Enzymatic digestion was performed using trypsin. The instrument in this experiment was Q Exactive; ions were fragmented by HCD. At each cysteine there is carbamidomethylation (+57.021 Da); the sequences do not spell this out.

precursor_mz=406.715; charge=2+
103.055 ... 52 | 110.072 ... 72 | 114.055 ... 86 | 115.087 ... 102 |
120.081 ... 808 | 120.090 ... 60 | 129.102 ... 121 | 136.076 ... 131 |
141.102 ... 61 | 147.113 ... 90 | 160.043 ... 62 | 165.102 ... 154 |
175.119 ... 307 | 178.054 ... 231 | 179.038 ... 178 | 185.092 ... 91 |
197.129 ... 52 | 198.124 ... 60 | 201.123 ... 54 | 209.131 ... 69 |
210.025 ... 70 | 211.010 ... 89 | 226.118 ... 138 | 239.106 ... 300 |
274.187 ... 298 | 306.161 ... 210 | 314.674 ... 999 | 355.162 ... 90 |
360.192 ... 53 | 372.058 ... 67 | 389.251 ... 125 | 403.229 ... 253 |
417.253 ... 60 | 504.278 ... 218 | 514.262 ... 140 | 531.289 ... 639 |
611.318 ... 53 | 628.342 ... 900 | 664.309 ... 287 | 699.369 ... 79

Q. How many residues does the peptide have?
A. It has 7 residues.

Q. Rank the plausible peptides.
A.
1) [Acetyl]-AAPQEVR (confidence 99%)

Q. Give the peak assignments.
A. b1 114.06; y1 175.12; b2 185.09; internal PQ-CO 198.12; internal PQ 226.12; y2 274.19; y5-NH3(2+) 306.16; y5(2+) 314.67; internal PQE 355.16; y3 403.23; y4-NH3 514.26; y4 531.29; y5-NH3 611.32; y5 628.34

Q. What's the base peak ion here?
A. That peak, m/z 314.674, is y5(2+): the last 5 residues (PQEVR), charge 2+.

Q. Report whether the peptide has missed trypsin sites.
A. No site was missed.